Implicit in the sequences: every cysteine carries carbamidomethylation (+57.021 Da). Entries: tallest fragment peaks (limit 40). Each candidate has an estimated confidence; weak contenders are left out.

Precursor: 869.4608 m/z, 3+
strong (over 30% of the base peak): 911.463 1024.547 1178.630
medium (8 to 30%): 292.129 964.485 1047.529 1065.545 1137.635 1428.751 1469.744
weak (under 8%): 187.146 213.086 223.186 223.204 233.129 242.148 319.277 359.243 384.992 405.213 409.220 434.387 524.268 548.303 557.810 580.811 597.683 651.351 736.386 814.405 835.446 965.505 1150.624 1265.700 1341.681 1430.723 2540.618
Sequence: RMFISTVETIYQIIPYYEALR
Confidence in the match: 0.99
Modified residues: none; Precursor mass error: -0.3 ppm; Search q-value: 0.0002; Taxon: Nitrososphaera viennensis
Peak assignments: 242.148 (internal-QI) | 292.129 (internal-YQ) | 359.243 (y3) | 405.213 (internal-IYQ) | 409.220 (b7-H2O++) | 524.268 (b9-H2O++) | 548.303 (b4) | 580.811 (b10-H2O++) | 651.351 (y5) | 736.386 (b6) | 814.405 (y6) | 835.446 (b7) | 911.463 (y7) | 964.485 (b8) | 1024.547 (y8) | 1047.529 (b9-H2O) | 1065.545 (b9) | 1137.635 (y9) | 1150.624 (a10) | 1178.630 (b10) | 1265.700 (y10) | 1341.681 (b11) | 1428.751 (y11) | 1469.744 (b12)

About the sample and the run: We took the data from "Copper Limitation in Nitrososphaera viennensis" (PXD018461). The specimen is from Nitrososphaera viennensis EN76. The proteins were cleaved with trypsin. Mass spectrometer used: Q Exactive Plus. Where isotope peaks gave a fragment's charge, it was converted to its singly charged m/z.